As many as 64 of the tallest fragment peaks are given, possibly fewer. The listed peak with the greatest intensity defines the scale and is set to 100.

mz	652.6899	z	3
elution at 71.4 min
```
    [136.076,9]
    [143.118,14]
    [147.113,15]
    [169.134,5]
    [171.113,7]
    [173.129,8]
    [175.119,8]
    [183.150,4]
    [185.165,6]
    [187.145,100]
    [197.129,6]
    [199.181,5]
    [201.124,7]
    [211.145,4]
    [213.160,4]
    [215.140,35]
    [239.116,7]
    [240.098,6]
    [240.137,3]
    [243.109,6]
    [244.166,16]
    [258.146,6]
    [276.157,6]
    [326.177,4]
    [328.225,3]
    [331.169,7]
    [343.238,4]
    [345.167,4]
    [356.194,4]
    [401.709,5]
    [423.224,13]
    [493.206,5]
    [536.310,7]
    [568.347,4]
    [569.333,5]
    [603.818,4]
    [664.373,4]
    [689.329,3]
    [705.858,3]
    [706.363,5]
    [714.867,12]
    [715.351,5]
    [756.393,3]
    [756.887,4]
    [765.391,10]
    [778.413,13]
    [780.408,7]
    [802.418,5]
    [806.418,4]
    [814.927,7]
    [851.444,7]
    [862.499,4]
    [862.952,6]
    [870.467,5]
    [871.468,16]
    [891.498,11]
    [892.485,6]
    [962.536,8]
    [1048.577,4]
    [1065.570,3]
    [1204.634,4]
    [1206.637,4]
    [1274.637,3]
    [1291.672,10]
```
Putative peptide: TLIVTHSNQALNQLFEK
Chance of being right: 0.99
Alternatives: n/a
Modifications: none
Formula: C87H142N24O27
Monoisotopic mass: 1955.0476 Da
Mass error: +0.1 ppm
Explained intensity: 67%
Backbone bonds with an ion: 14 of 16
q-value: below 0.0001
Neutral mass: 1955.048 Da
Residues the ladder does not order: T1-L2, N8-Q9
Peaks accounted for: 147.11 [y1]; 173.13 [int(VT-CO)]; 185.17 [int(IV-CO)]; 187.15 [a2]; 197.13 [b2-H2O]; 201.12 [int(VT)]; 213.16 [int(IV)]; 215.14 [b2]; 239.12 [int(TH)]; 243.11 [int(NQ)]; 258.15 [y2-H2O]; 276.16 [y2]; 328.23 [b3]; 356.19 [int(LNQ)]; 423.22 [y3]; 536.31 [y4]; 664.37 [y5]; 705.86 [y12-H2O(2+)]; 706.36 [y12-NH3(2+)]; 714.87 [y12(2+)]; 756.39 [y13-H2O(2+)]; 756.89 [y13-NH3(2+)]; 765.39 [y13(2+)]; 778.41 [y6]; 806.42 [y14-NH3(2+)]; 814.93 [y14(2+)]; 862.95 [y15-NH3(2+)]; 871.47 [y15(2+)]; 891.50 [y7]; 962.54 [y8]; 1065.57 [b10]; 1204.63 [y10]; 1274.64 [y11-NH3]; 1291.67 [y11]

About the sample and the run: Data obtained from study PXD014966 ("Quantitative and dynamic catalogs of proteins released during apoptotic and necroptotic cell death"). The origin of the sample is Homo sapiens. Sample details: treatment: vehicle (DMSO); time: 7 h; method: label-free. Digestion: trypsin. These are HCD spectra.